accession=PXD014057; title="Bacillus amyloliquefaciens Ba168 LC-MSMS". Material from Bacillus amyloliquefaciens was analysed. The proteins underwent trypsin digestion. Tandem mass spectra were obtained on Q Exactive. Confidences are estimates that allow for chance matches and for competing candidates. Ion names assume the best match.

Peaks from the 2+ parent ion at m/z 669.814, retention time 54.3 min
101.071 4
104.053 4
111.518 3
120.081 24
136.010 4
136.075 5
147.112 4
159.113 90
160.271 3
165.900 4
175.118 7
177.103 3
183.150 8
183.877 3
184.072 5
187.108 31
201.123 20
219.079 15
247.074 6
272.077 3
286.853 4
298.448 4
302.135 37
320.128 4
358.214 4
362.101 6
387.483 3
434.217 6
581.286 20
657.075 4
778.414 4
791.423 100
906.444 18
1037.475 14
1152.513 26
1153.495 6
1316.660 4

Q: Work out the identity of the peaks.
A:
  175.12 y1 +R
  434.22 y3 +MQ
  581.29 y4 +F
  791.42 y6 +PI
  906.44 y7 +D
  1037.48 y8 +M
  1152.51 y9 +D
  187.11 b2 +SV
  302.14 b3 +D
  159.11 a2
  219.08 internal DM-28
  247.07 internal DM
  358.21 internal PIF
  362.10 internal DMD
  101.07 Q immonium
  104.05 M immonium
  120.08 F immonium

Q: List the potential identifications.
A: SVDMDPIFMQR
Assignment confidence: almost certain, 99%

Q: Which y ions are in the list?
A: y1, y3, y4, y6, y7, y8 and y9.